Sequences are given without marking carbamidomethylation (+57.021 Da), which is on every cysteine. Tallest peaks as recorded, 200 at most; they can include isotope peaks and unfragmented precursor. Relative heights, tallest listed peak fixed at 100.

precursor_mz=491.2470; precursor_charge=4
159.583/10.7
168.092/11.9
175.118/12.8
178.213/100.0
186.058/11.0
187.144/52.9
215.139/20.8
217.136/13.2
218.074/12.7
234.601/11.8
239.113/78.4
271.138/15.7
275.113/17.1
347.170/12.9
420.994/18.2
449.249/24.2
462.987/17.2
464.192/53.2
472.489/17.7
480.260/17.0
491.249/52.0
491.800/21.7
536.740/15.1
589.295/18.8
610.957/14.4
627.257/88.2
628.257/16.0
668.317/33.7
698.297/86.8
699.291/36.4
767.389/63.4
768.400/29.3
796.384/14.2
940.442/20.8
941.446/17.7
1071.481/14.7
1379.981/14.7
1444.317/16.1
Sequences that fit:
- HTPLSK(gg)LMK(gg)AYCER | 0.80
Fragment assignments: [(159.583, "b3-H2O²⁺"), (175.118, "y1"), (239.113, "b2"), (449.249, "b4"), (464.192, "y3"), (491.249, "precursor⁴⁺"), (627.257, "y4"), (628.257, "y4+i"), (698.297, "y5"), (940.442, "y6"), (941.446, "y6+i"), (1071.481, "y7")]

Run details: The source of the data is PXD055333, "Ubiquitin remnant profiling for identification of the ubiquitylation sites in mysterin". Material from Homo sapiens was analysed. Conditions of this sample: strain: HEK293T; material: cells; extract: K-ε-GG ubiquitin remnant peptide enrichment. The protein sample was treated with trypsin for digestion. Instrument: Orbitrap Fusion Lumos, HCD.